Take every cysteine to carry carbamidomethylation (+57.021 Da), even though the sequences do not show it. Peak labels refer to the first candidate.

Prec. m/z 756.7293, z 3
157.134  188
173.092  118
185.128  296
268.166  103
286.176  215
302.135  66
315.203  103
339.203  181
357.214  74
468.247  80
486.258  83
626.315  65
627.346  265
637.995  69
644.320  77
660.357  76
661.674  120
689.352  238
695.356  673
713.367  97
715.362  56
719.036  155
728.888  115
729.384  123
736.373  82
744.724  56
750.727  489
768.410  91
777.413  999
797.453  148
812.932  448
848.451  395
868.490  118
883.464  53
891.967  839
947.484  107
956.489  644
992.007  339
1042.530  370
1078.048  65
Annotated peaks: y3 +PAK at 315.203; y6 +PQS at 627.346; y8 +GL at 797.453; y9 +A at 868.490; y14++ at 660.357; y15++ +H at 728.888; y16++ +P at 777.413; y17++ +A at 812.932; y18++ +A at 848.451; y19++ +S at 891.967; y20++ +E at 956.489; y21++ +A at 992.007; y21+++ at 661.674; y22++ +T at 1042.530; y22+++ at 695.356; y23++ +A at 1078.048; y23+++ at 719.036; b2 +LA at 185.128; b3 +T at 286.176; b4 +A at 357.214; b5 +E at 486.258; b7 +SA at 644.320; b8 +A at 715.362; b16++ at 736.373; y16-H2O++ at 768.410; y20-H2O++ at 947.484; b3-H2O at 268.166; b4-H2O at 339.203; b5-H2O at 468.247; b7-H2O at 626.315; a2 at 157.134; precursor-H2O+++ at 750.727; int AT at 173.092; int TAE at 302.135; y15++ 13C at 729.384
Peptide candidates:
1) LATAESAAPHGSLGHAGLPQSPAK (prob. 99%)
PTMs: none | Formula: C98H158N30O32 | Calculated monoisotopic mass: 2267.1658 Da | Error: +0.1 ppm | Bond coverage: 14 of 23 | Measured neutral mass: 2267.166 Da

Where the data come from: Sample details: run type: standard. Acquired with HCD fragmentation. Source: synthetic peptides.